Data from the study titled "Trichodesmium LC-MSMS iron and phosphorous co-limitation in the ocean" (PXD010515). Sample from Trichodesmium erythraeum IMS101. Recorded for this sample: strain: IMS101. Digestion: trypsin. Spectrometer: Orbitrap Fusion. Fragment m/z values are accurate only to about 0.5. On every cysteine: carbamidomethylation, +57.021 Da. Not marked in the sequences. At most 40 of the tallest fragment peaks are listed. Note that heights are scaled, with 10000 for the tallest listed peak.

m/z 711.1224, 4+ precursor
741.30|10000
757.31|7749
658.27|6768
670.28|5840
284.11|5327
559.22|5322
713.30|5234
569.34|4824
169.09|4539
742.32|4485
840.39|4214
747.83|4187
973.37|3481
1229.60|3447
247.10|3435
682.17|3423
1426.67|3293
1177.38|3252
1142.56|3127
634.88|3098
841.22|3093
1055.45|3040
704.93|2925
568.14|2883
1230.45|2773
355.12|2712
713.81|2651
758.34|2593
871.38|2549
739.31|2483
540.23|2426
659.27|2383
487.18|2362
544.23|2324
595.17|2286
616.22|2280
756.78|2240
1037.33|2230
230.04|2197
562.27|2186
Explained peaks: 284.11: y(2), 355.12: y(3), 569.34: y(5), 670.28: y(6), 741.30: y(7), 840.39: y(8), 1055.45: y(10), 1142.56: y(11), 1229.60: y(12), 713.30: y(14)++, 756.78: y(15)++, 559.22: b(6), 658.27: b(7), 871.38: b(9), 487.18: b(10)++, 739.31: b(8)-H2O, 757.31: b(8) or b(15)++, 659.27: b(7) isotope, 742.32: y(7) isotope, 1230.45: y(12) isotope
Match: KATSNGVVNTTQQSPVSSSQVATTIAHK - very high, 99%
Modifications: none | Elemental formula: C118H201N37O44 | Monoisotopic mass: 2840.4628 Da | Mass error: -0.8 ppm | Explained intensity: 60% | Bonds covered: 15 of 27 | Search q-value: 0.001 | Peptide ends: one end was not made by the enzyme